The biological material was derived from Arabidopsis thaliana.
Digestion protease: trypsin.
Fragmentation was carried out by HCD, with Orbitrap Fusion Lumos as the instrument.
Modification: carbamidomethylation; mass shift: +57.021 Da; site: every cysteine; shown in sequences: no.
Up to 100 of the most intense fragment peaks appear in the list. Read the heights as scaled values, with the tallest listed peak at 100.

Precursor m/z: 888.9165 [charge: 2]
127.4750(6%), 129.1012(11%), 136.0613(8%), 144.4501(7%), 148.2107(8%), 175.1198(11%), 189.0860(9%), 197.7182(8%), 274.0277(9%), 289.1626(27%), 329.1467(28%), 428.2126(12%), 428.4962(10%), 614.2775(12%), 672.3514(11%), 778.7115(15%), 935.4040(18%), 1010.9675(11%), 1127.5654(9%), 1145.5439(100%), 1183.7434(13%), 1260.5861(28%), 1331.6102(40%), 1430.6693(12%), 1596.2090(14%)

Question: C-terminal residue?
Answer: Arginine (R)

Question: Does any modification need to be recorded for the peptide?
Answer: None.

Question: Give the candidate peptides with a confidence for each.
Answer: TSGTVADPITEAETDNR - firm

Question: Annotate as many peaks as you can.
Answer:
m/z 1145.5439: y10
m/z 1331.6102: y12
m/z 1260.5861: y11
m/z 329.1467: b4-H2O
m/z 289.1626: y2
m/z 935.4040: y8
m/z 1430.6693: y13
m/z 428.2126: b5-H2O
m/z 614.2775: b7-H2O
m/z 175.1198: y1
m/z 189.0860: b2

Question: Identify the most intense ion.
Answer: The peak at m/z 1145.5439 belongs to y10, i.e. the last 10 residues (PITEAETDNR), charge 1+.

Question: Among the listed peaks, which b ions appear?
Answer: b2.